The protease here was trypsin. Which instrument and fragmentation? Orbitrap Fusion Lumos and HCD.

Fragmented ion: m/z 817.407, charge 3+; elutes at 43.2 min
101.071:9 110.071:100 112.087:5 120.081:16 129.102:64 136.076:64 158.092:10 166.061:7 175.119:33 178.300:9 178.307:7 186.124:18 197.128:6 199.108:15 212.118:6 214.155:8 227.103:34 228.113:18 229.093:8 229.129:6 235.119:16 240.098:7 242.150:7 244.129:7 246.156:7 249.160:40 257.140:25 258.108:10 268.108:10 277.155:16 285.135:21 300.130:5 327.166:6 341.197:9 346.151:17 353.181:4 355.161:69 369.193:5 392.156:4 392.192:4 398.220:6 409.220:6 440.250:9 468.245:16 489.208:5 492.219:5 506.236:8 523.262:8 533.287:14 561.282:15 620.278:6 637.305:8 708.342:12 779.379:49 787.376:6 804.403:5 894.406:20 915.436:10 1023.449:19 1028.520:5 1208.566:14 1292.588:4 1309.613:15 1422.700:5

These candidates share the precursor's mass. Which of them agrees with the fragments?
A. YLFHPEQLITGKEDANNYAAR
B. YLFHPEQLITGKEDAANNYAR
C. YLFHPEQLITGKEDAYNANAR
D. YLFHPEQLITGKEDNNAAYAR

B fits best.

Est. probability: 0.99
Peaks accounted for: 175.119 is y1+, 246.156 is y2+, 409.220 is y3+, 523.262 is y4+, 637.305 is y5+, 708.342 is y6+, 779.379 is y7+, 894.406 is y8+, 1023.449 is y9+, 1208.566 is y11+, 1309.613 is y12+, 1422.700 is y13+, 277.155 is b2+, 561.282 is b4+, 787.376 is b6+, 915.436 is b7+, 1028.520 is b8+, 158.092 is y1-NH3+, 229.129 is y2-NH3+, 392.192 is y3-NH3+, 506.236 is y4-NH3+, 620.278 is y5-NH3+, 1292.588 is y12-NH3+, 249.160 is a2+, 533.287 is a4+, 186.124 is internal GK, 199.108 is internal PE-CO, 214.155 is internal QL-CO, 227.103 is internal PE, 229.093 is internal NN, 235.119 is internal HP, 240.098 is internal EQ-H2O, 242.150 is internal QL, 257.140 is internal FH-CO, 258.108 is internal EQ, 285.135 is internal FH, 300.130 is internal ANN, 355.161 is internal PEQ, 392.156 is internal NNY, 398.220 is internal LFH, 468.245 is internal PEQL, 492.219 is internal HPEQ, 101.071 is imm Q, 110.071 is imm H, 112.087 is imm R-NH3, 120.081 is imm F, 136.076 is imm Y